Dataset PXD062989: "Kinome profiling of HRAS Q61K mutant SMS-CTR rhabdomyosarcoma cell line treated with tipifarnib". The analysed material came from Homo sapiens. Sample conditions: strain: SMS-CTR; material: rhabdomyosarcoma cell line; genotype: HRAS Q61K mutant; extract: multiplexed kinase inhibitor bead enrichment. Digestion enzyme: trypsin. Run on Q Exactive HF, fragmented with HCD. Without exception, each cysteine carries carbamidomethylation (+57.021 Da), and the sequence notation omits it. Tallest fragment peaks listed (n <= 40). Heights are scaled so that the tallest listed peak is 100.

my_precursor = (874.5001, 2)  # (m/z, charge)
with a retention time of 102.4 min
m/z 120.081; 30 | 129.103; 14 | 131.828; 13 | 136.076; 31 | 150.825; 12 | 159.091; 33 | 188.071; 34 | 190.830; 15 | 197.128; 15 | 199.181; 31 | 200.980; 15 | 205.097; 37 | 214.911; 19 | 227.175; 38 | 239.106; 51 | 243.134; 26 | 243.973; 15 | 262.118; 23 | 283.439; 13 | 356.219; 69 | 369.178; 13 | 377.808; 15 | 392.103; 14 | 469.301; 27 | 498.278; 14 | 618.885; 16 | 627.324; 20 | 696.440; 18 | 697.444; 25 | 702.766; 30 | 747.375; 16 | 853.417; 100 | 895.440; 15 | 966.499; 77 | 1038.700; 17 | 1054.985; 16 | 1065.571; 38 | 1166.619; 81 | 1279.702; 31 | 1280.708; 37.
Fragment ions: 498.278 [y4]; 627.324 [y5]; 853.417 [y7]; 966.499 [y8]; 1065.571 [y9]; 1166.619 [y10]; 1279.702 [y11]; 227.175 [b2]; 356.219 [b3]; 469.301 [b4]; 199.181 [a2]; 243.134 [internal LE]; 1280.708 [y11 iso1]
Sequence: LLEILTVLPEEVHSR (prob. 0.99)
PTMs: none | Chemical formula: C79H134N20O24 | Theoretical neutral mass: 1746.9880 Da | Protein: Transportin-3 (TNPO3, Q9Y5L0) | Location: 143-157 | Taxon: Homo sapiens | Measured neutral mass: 1746.986 Da